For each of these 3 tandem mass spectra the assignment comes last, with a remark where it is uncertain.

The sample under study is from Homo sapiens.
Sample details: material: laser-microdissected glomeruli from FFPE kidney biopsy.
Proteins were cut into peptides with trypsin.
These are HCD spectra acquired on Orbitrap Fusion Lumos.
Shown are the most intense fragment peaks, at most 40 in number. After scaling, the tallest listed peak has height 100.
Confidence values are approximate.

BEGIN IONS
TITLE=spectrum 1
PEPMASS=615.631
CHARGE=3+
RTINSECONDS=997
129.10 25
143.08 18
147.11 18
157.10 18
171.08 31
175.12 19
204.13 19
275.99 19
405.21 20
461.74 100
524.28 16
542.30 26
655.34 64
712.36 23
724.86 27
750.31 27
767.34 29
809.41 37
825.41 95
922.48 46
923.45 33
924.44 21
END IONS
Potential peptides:
1) VGP(+15.99)P(+15.99)GPSGNAGPP(+15.99)GP(+15.99)P(+15.99)GPAGK (confidence 15%)
2) VGPP(+15.99)GP(+15.99)SGNAGPP(+15.99)GP(+15.99)P(+15.99)GPAGK (confidence 15%)
The peaks do not settle the modification site.
Labelled peaks for the first candidate: y1+ 147.11, y2+ 204.13, y6+ 542.30, y7+ 655.34, y8+ 712.36, y9+ 825.41, y10+ 922.48, y10++ 461.74, b2+ 157.10, a2+ 129.10, int(GP(+15.99)-CO) 143.08, int(GP(+15.99)) 171.08

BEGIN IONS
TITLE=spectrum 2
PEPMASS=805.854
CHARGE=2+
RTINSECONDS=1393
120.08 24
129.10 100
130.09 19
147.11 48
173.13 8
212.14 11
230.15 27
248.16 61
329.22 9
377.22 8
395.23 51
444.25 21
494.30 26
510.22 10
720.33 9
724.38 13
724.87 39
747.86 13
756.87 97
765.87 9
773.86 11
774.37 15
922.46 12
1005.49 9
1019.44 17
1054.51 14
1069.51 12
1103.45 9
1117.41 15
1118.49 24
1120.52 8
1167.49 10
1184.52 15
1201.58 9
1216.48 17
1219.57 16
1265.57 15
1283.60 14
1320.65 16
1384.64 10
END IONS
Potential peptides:
1) KTVDM(+15.99)ES(+79.97)TEVFTK (confidence 98%)
PTMs: oxidation on M5 and phosphorylation on S7
Monoisotopic mass: 1609.6947 Da
Cleavages seen: 9 of 12
Labelled peaks: y1+ 147.11, y2+ 248.16, y3+ 395.23, y4+ 494.30, y6+ 724.38, b2+ 230.15, b3+ 329.22, b4+ 444.25, b6+ 720.33, b9+ 1117.41, b10+ 1216.48, y1-H2O+ 129.10, y1-NH3+ 130.09, y3-H2O+ 377.22, y8-H3PO4+ 922.46, y9-H3PO4+ 1069.51, y10-H3PO4+ 1184.52, y11-H3PO4+ 1283.60, y12-H3PO4+ 1384.64, b2-H2O+ 212.14, b9-H3PO4+ 1019.44, b9-H3PO4++ 510.22, b10-H3PO4+ 1118.49, b11-H3PO4+ 1265.57, p-H3PO4++ 756.87, p-CH4SO++ 773.86, immonium F 120.08, p-CH4SO++ iso1 774.37

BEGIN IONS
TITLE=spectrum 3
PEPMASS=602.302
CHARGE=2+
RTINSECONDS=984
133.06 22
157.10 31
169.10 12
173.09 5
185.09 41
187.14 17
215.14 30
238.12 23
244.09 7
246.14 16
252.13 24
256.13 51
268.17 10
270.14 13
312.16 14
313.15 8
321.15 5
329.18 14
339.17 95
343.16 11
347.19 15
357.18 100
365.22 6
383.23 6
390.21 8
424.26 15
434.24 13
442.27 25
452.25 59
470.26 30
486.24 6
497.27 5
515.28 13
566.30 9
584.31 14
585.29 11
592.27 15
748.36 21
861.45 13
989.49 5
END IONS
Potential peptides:
1) VDQLK(+27.99)SDQSR (confidence 40%)
Labelled peaks: y3+ 390.21, y5+ 592.27, y6+ 748.36, y7+ 861.45, b3+ 343.16, y8-H2O++ 486.24